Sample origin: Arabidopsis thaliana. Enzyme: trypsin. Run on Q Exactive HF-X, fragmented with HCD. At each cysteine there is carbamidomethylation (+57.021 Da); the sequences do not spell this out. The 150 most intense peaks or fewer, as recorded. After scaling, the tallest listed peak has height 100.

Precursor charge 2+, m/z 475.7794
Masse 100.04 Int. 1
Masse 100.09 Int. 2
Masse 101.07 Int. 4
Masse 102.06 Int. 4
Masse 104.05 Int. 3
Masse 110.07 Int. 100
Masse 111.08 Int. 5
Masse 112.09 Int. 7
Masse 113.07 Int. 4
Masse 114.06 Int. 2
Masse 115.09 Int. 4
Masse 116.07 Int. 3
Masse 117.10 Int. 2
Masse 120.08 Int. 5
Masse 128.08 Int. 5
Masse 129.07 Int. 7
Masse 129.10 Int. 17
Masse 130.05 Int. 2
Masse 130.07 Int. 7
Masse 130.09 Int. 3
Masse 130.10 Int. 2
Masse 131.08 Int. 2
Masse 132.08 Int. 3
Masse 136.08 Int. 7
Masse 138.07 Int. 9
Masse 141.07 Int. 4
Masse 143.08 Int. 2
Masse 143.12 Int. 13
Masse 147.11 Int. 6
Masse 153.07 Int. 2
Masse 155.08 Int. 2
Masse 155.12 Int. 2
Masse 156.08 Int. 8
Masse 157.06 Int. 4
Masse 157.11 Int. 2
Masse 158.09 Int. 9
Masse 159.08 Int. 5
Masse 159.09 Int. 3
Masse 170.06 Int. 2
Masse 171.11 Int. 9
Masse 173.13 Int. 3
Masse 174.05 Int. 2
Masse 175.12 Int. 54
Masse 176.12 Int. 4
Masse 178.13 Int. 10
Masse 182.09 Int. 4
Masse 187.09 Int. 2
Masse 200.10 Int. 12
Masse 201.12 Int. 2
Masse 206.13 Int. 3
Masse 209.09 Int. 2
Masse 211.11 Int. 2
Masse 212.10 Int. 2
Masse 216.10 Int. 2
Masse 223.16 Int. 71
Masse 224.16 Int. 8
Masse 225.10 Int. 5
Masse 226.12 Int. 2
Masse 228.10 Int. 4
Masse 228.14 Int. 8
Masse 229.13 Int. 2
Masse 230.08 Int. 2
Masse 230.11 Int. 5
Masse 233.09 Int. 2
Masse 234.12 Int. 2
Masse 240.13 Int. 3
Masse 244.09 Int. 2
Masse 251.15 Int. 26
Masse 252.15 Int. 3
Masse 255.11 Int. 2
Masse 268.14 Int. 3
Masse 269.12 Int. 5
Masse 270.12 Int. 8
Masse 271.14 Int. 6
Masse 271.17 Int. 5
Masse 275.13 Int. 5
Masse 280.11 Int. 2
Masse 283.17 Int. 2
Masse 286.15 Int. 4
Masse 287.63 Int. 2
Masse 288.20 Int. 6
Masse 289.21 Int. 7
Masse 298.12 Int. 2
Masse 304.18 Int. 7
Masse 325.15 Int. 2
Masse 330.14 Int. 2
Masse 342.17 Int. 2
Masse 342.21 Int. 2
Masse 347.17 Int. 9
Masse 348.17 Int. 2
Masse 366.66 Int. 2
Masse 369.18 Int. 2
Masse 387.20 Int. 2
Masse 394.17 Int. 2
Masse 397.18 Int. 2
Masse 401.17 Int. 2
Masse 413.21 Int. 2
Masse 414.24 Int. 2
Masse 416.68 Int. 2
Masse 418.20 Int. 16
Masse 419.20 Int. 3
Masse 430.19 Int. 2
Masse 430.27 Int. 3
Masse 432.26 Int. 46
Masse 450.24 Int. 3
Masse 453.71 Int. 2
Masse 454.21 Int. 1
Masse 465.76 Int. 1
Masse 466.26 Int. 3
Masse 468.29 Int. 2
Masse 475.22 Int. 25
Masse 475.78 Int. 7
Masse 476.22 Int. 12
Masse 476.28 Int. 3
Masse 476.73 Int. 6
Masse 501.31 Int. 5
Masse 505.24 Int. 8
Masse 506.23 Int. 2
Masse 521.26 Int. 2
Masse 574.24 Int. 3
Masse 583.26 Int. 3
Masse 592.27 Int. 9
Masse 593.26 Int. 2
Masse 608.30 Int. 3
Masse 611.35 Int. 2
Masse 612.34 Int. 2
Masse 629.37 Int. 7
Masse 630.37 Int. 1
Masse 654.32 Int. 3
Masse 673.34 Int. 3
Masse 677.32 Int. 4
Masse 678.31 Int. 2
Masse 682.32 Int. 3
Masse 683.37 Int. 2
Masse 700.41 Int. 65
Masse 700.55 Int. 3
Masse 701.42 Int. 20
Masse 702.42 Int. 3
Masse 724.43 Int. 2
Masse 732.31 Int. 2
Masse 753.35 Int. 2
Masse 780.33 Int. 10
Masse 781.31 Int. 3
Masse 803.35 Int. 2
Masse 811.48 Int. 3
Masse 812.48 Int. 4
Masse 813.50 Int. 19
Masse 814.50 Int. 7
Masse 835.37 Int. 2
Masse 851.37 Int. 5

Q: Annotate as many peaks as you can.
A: 175.12 [y1], 288.20 [y2], 501.31 [y5], 629.37 [y6], 700.41 [y7], 813.50 [y8], 251.15 [b2], 157.11 [y1-H2O], 158.09 [y1-NH3], 271.17 [y2-NH3], 342.21 [y3-NH3], 612.34 [y6-NH3], 304.18 [b3-H2O], 223.16 [a2], 475.78 [p^2+], 115.09 [AA-CO internal], 143.08 [AA internal], 200.10 [AQ internal], 101.07 [Imm-Q], 110.07 [Imm-H], 112.09 [Imm-R-NH3], 111.08 [Imm-H 13C], 176.12 [y1 13C], 224.16 [a2 13C], 252.15 [b2 13C], 476.28 [p^2+ 13C], 701.42 [y7 13C], 702.42 [y7 13C2], 814.50 [y8 13C]

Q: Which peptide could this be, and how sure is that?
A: HIAQAAAIR [firm, 99%]